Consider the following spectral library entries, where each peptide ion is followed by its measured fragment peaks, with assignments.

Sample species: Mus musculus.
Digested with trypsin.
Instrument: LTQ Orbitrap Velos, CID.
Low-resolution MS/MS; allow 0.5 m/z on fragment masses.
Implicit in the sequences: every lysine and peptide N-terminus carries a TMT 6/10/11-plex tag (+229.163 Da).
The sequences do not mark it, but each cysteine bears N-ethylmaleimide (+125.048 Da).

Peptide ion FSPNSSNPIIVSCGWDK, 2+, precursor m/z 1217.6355
620.31   30%
706.44   16%
734.33   23% y(4)
762.57   14%
854.39   18%
953.53   17%
962.44   27% y(5)
963.45   82% b(7)
964.42   15% b(7) isotope
1049.47   100% y(6)
1104.79   15%
1124.52   20%
1127.05   15%
1136.20   15%
1139.18   16%
1140.19   15%
1145.86   19%
1147.05   15%
1148.51   73% y(7)
1149.59   28% y(7) isotope
1153.05   17%
1156.69   15%
1160.05   22%
1160.89   19%
1170.06   14%
1171.73   14%
1173.61   54% b(9)
1174.62   40% b(9) isotope
1181.54   16%
1182.28   14%
1186.38   27%
1192.21   18%
1193.95   26%
1195.23   58%
1196.17   23%
1197.43   19%
1198.18   16%
1200.35   34%
1208.67   20% p-18^2+
1258.61   16%
1261.64   44% y(8)
1286.59   55% b(10)
1289.55   24%
1291.17   19%
1292.59   15%
1310.67   34%
1327.09   23%
1365.29   20%
1374.91   16%
1385.66   49% b(11)
1386.69   20% b(11) isotope
1394.77   21%
1409.73   23%
1410.66   18%
1471.80   66% y(10)
1472.77   43%
1480.48   25%
1481.66   23%
1489.42   14%
1585.73   20% y(11)
1634.16   17%
1743.85   14%
1814.69   31%
1970.81   23%
How sure: high, 99%

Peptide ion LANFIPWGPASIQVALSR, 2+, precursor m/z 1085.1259
528.37   11% b(3)
647.47   10% a(4)
675.39   29% b(4)
676.41   5% b(4) isotope
760.52   8% a(5)
784.00   5%
786.42   4% y(7)
788.57   45% b(5)
789.52   9% b(5) isotope
840.22   4%
841.89   4%
892.63   4%
910.76   4%
973.73   5%
979.90   4%
1004.35   4%
1006.51   4%
1013.61   4%
1028.84   7%
1031.04   4%
1036.98   6%
1041.61   8% y(10)
1042.59   4% y(10) isotope
1043.73   6% a(7)
1044.41   4%
1045.28   4%
1054.22   7%
1057.19   4%
1058.43   4%
1062.81   4%
1063.60   22%
1064.64   6%
1067.56   5%
1068.60   10%
1076.24   4% p-18^2+
1093.76   4%
1098.60   8% y(11)
1110.48   4% b(8)-18
1128.58   4% b(8)
1152.44   9%
1168.79   7%
1170.30   4%
1196.81   4%
1207.02   4%
1212.05   5%
1233.26   7%
1245.45   6%
1252.88   4%
1254.92   5%
1295.01   6%
1303.83   6%
1306.36   5%
1307.09   4%
1309.19   4%
1371.59   6%
1381.66   100% y(13)
1382.73   33% y(13) isotope
1383.68   16%
1471.44   6%
1494.77   9% y(14)
1496.02   5%
1496.81   7% b(12)
1755.99   6% y(16)
1826.87   4% y(17)
How sure: high, 99%

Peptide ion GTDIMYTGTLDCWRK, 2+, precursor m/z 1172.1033
503.26   57% b(3)
504.30   16% b(3) isotope
616.40   15% b(4)
689.34   11%
747.41   23% b(5)
860.49   12%
882.50   23% a(6)
910.46   13% b(6)
911.49   12%
921.49   38%
940.15   13%
946.46   100% y(4)
947.45   68% y(4) isotope
948.55   18%
978.16   13%
978.97   13%
993.19   14%
994.08   22%
1011.20   16%
1045.61   15%
1053.73   31%
1061.47   13% y(5)
1062.58   15%
1079.05   15%
1085.13   13%
1093.32   23%
1094.11   24%
1094.89   19%
1095.54   20%
1100.91   11%
1109.70   22%
1115.78   28%
1121.41   13%
1141.51   28%
1142.44   18%
1144.61   15%
1149.76   28%
1150.52   38%
1151.38   26%
1152.67   11%
1154.74   22%
1163.56   31%
1195.97   26%
1196.98   19%
1283.74   11%
1312.24   11%
1332.65   12% y(8)
1333.70   22%
1353.68   21%
1397.60   58% b(11)
1398.61   57% b(11) isotope
1399.55   20%
1433.79   13% y(9)
1434.65   20%
1484.70   15%
1580.86   15%
1596.63   11% y(10)
1597.72   18%
1598.62   11%
1728.77   21%
1755.76   14%
1840.87   17% y(12)
1841.72   39%
1842.74   20%
How sure: high, 99%